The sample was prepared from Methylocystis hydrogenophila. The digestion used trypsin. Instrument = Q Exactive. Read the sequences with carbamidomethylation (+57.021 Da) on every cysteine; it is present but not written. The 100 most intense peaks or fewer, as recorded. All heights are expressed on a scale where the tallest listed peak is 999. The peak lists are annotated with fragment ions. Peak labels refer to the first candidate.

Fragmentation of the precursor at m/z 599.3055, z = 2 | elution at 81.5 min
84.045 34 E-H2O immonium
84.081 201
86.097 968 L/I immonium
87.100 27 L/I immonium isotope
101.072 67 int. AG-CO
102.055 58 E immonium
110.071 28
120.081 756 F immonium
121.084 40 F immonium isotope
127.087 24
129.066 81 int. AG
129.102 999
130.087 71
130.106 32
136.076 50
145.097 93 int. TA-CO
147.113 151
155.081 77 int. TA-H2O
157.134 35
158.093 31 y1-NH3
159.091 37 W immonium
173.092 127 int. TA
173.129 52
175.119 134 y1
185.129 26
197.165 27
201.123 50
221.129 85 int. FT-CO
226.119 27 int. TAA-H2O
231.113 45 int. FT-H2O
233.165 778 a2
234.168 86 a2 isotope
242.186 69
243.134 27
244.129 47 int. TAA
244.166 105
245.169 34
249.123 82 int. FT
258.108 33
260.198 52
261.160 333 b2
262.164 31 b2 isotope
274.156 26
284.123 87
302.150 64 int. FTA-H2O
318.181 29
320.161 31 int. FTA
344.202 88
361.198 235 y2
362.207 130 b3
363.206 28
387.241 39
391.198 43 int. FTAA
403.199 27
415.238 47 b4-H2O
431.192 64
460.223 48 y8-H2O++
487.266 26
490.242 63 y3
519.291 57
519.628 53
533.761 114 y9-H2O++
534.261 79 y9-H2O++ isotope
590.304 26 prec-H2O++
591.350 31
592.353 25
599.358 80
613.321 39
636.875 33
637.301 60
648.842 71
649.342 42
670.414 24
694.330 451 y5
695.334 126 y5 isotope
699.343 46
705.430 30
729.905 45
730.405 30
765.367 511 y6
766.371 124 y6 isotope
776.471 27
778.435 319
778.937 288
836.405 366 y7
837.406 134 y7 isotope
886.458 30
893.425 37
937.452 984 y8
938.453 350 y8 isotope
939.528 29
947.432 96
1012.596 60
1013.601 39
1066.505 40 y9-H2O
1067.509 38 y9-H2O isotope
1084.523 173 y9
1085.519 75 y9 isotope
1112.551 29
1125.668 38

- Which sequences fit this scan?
  1. IFTAAGFEWR, probability 99%